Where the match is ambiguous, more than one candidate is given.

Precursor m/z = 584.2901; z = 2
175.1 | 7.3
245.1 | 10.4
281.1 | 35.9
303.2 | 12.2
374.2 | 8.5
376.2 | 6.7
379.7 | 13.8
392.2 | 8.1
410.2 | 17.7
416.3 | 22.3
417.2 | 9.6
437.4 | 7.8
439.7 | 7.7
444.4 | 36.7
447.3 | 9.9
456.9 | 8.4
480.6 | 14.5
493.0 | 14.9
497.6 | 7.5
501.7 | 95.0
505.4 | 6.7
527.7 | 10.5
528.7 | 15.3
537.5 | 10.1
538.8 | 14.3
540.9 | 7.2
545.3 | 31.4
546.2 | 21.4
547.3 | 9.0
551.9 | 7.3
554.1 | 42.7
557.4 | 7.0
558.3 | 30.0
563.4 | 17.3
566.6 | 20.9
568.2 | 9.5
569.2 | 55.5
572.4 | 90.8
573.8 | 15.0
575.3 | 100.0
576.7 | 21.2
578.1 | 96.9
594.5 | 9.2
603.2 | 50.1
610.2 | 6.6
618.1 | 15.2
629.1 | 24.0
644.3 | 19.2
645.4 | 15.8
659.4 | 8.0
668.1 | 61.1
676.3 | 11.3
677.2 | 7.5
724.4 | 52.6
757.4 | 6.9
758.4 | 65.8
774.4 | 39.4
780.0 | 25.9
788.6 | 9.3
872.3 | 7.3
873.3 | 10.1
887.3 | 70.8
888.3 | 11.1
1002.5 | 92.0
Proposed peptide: (tmt)-TLNAEEDF
Match confidence: near certain
Mods: a TMT 6/10/11-plex tag on the N-terminus | Formula: C48[13C]4H79N10[15N]O19 | Calculated monoisotopic mass: 1166.5658 Da | Precursor mass error: -0.2 ppm | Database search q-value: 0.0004 | Protein's organism: Mus musculus
Fragment ions:
| m/z | ion |
|---|---|
| 281.1 | y2 |
| 303.2 | a1 |
| 392.2 | y3-H2O |
| 410.2 | y3 |
| 416.3 | a2 |
| 444.4 | b2 |
| 558.3 | b3 |
| 575.3 | precursor-H2O²⁺ |
| 610.2 | y5 |
| 724.4 | y6 |
| 758.4 | b5 |
| 887.3 | b6 |
| 888.3 | b6 M+1 |
| 1002.5 | b7 |

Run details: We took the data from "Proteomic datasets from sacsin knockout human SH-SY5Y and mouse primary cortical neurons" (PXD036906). Sample origin: Mus musculus. Digestion enzyme: trypsin. Note that fragmentation was by CID. The fragment scans are low resolution (about ±0.5 m/z).